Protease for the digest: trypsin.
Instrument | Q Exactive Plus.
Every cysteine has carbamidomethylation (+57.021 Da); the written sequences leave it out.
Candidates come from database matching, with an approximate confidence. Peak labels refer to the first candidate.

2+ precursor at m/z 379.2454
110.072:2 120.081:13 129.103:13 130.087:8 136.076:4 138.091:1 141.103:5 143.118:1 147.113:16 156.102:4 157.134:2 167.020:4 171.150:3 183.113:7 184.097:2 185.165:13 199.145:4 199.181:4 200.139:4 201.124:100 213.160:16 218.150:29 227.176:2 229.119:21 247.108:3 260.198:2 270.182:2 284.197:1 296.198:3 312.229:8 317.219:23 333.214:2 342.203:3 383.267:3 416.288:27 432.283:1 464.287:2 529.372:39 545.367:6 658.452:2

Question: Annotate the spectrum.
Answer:
147.113  y1 +K
218.150  y2 +A
317.219  y3 +V
416.288  y4 +V
529.372  y5 +I
229.119  b2 +DL
342.203  b3 +I
129.103  y1-H2O
130.087  y1-NH3
200.139  y2-H2O
201.124  a2
171.150  internal VV-CO
199.145  internal VV
199.181  internal LI-CO
227.176  internal LI
270.182  internal VVA
312.229  internal IVV
383.267  internal IVVA

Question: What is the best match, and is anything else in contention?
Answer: DLIVVAK
Probability correct: 0.98
Other candidates: nothing close
Likely also present: VLLVSVK, charge 2, m/z 379.26; its peaks: b2 213.160, y3 333.214, y4 432.283, y5 545.367, y6 658.452